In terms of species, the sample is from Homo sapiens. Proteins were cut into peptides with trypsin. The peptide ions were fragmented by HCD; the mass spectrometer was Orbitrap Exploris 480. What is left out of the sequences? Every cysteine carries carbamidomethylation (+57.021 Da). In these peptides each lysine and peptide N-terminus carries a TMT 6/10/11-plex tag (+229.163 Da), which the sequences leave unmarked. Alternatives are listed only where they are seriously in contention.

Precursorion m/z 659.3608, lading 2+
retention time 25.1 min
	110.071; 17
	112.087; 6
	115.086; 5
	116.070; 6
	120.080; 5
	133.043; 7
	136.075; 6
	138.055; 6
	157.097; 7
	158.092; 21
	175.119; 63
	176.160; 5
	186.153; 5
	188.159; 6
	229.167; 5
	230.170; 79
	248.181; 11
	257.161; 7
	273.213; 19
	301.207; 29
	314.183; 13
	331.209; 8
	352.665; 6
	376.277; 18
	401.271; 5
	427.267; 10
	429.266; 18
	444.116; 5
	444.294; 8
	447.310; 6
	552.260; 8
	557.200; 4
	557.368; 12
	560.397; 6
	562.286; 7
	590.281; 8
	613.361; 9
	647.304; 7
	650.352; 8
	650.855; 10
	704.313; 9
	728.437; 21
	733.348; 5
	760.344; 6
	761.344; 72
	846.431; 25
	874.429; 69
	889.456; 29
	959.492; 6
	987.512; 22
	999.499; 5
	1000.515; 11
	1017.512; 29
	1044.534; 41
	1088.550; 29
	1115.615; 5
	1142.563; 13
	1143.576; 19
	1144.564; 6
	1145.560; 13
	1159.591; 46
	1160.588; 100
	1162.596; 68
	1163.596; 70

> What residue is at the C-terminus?
Arginine, i.e. R.

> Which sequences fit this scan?
- AQ[Deamidated]CGGGLLGVR: high

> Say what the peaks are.
112.087,imm. R-NH3
133.043,imm. C(cam)
157.097,int. GV
158.092,y1-NH3
175.119,y1
230.170,tag ion
257.161,y2-NH3
273.213,a1
301.207,b1
314.183,y3-NH3
331.209,y3
427.267,y4-NH3
444.294,y4
562.286,a3
590.281,b3
647.304,b4
650.352,p-H2O^2
650.855,p-H2O^2 iso1
728.437,y8
733.348,a6
761.344,b6
846.431,a7
874.429,b7
987.512,b8
1017.512,y10
1044.534,b9

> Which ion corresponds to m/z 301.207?
That's b1 at m/z 301.207, in other words the first residue (A), charge 1+.

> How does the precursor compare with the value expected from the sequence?
Error -0.2 ppm vs. calculated m/z 659.3610.